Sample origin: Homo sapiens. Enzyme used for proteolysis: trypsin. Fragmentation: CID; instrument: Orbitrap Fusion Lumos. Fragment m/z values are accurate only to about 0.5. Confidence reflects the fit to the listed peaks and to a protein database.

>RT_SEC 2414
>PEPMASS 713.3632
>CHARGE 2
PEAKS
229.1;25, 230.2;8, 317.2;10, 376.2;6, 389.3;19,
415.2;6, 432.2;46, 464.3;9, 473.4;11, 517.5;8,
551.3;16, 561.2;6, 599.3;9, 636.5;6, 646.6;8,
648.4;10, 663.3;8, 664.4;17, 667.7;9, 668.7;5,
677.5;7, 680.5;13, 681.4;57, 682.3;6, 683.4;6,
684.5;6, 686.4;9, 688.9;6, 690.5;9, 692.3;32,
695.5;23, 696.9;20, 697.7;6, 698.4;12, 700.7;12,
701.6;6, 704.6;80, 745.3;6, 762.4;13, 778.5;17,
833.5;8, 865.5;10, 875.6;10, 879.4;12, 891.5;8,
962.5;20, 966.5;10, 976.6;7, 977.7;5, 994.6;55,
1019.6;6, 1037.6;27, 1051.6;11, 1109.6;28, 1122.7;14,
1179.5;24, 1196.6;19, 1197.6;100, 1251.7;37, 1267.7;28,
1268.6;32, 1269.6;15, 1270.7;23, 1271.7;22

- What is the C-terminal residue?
  Arginine, R.

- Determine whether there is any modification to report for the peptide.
  Yes. Present: a TMT 6/10/11-plex tag on the N-terminus.

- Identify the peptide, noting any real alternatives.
  #1 [TMT6plex]-SFSLNSEGAER (firm)

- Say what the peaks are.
  b1: 317.2
y4-NH3: 415.2
y4: 432.2
b2: 464.3
b3: 551.3
y5: 561.2
a4: 636.5
y6: 648.4
b4: 664.4
p-H2O^2: 704.6
y7-NH3: 745.3
y7: 762.4
b5: 778.5
b6: 865.5
y8: 875.6
y9: 962.5
a7: 966.5
b7-H2O: 976.6
b7: 994.6
b8: 1051.6
y10: 1109.6
b9: 1122.7
b10: 1251.7

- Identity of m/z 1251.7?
  m/z 1251.7 represents b10, namely the first 10 residues (SFSLNSEGAE), charge 1+.

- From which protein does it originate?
  Isoform 2 of Dipeptidyl peptidase 9 (DPP9, Q86TI2-2), residues 19 to 29.